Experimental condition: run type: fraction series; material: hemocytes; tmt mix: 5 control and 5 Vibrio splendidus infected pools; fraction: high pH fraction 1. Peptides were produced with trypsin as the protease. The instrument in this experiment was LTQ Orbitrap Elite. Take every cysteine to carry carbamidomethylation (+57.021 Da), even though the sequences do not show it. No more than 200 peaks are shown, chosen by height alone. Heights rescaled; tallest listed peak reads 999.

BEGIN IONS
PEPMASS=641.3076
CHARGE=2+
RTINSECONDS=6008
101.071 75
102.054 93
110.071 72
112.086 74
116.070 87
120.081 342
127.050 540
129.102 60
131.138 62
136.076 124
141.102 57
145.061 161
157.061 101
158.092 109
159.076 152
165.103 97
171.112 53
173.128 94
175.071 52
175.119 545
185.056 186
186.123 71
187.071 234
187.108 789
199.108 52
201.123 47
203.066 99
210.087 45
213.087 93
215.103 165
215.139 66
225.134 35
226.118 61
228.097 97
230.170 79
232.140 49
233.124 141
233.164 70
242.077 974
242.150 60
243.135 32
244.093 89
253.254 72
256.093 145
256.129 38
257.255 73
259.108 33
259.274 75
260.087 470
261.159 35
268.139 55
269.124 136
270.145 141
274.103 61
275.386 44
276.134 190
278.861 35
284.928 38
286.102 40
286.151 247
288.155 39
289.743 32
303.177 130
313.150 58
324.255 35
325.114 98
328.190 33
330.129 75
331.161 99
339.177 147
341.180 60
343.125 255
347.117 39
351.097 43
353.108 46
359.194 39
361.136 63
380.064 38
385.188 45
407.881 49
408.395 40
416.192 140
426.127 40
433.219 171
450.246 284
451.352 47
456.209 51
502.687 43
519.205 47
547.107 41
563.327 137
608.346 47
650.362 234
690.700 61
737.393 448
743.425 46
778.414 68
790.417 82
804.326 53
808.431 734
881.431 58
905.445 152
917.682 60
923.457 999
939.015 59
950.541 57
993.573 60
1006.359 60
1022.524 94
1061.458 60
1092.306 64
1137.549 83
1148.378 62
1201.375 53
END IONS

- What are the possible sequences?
  * GSDVDASSLFQR (99%)

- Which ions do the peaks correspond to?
  * 175.119 = y1
* 303.177 = y2
* 450.246 = y3
* 563.327 = y4
* 650.362 = y5
* 737.393 = y6
* 808.431 = y7
* 923.457 = y8
* 1022.524 = y9
* 1137.549 = y10
* 145.061 = b2
* 260.087 = b3
* 158.092 = y1-NH3
* 286.151 = y2-NH3
* 433.219 = y3-NH3
* 790.417 = y7-H2O
* 905.445 = y8-H2O
* 127.050 = b2-H2O
* 242.077 = b3-H2O
* 157.061 = internal SS-H2O
* 159.076 = internal AS
* 173.128 = internal SL-CO
* 175.071 = internal SS
* 185.056 = internal SD-H2O
* 187.071 = internal DA
* 187.108 = internal DV-CO
* 201.123 = internal SL
* 203.066 = internal SD
* 215.103 = internal DV
* 233.164 = internal LF-CO
* 256.093 = internal DAS-H2O
* 261.159 = internal LF
* 270.145 = internal SSL-H2O
* 274.103 = internal DAS
* 276.134 = internal FQ
* 288.155 = internal SSL
* 330.129 = internal DVD
* 359.194 = internal ASSL
* 361.136 = internal DASS
* 101.071 = imm. Q
* 112.086 = imm. R-NH3
* 120.081 = imm. F

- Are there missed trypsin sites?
  No, none.

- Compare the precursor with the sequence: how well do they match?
  From the calculated m/z, 641.3071, an error of +0.7 ppm follows.